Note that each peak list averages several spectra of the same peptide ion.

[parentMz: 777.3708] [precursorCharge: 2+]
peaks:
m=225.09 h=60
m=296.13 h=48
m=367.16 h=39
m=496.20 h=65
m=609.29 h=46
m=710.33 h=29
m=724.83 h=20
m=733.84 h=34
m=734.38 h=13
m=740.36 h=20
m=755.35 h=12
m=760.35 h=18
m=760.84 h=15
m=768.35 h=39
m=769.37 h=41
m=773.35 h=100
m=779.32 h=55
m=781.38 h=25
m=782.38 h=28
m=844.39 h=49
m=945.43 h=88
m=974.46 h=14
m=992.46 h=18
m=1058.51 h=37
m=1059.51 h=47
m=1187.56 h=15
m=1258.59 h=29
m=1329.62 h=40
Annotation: 773.35 (y(6)), 844.39 (y(7) +A), 945.43 (y(8) +T), 1058.51 (y(9) +L), 1187.56 (y(10) +E), 1258.59 (y(11) +A), 1329.62 (y(12) +A), 733.84 (y(13) 2+ +H), 225.09 (b(2) +SH), 296.13 (b(3) +A), 367.16 (b(4) +A), 496.20 (b(5) +E), 609.29 (b(6) +L), 710.33 (b(7) +T), 781.38 (b(8) +A), 755.35 (y(6)-H2O), 724.83 (y(13)-H2O 2+), 768.35 (parent-H2O 2+), 1059.51 (y(9) isotope)
Sequence: SHAAELTAGYYNTR, probability 99%
Bonds covered: 8 of 13

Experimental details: Taxon: Zea mays. Precursor fragmentation: CID.